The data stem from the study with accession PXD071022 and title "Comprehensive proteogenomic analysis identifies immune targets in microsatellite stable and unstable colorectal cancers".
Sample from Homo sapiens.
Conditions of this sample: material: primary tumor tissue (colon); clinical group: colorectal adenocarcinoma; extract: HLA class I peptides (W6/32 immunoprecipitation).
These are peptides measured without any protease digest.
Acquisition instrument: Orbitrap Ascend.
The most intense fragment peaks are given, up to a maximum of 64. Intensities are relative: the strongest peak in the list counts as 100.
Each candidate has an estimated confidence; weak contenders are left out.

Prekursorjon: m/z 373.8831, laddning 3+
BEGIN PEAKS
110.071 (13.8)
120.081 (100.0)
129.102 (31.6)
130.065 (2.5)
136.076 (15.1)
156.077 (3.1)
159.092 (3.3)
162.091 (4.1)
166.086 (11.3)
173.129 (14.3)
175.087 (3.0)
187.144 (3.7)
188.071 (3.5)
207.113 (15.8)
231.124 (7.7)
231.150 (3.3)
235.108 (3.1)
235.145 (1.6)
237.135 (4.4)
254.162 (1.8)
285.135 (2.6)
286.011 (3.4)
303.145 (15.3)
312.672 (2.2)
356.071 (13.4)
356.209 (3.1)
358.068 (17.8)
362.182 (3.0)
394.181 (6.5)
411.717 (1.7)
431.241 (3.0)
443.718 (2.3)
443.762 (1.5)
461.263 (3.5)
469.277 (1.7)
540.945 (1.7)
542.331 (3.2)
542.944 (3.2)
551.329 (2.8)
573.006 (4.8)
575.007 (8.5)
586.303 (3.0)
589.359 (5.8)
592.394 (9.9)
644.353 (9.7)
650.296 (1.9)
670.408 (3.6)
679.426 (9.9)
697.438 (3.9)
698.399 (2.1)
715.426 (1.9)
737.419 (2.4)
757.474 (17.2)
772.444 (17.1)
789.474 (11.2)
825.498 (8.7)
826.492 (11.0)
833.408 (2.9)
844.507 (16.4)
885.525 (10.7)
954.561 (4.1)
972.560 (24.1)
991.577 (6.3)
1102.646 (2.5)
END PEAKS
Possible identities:
1) FSLKNVKHF [99%]
PTMs: none | Formula: C54H82N14O12 | Calculated mass: 1118.6237 Da | Explained intensity: 43% | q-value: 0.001 | Protein match: ATP-dependent RNA helicase DDX39A (DDX39A, O00148) | Protein positions: 184-192 | Precursor neutral mass: 1118.627 Da | Order not fixed by the main ion series: N5-V6
Peak assignments: y1 +F = 166.09 | y2 +H = 303.15 | y3 +K = 431.24 | y5 +NV = 644.35 | y6 +K = 772.44 | y7 +L = 885.53 | y8 +S = 972.56 | b2 +FS = 235.11 | b8 = 954.56 | y2-H2O = 285.14 | a2 = 207.11 | imm(H) = 110.07 | imm(F) = 120.08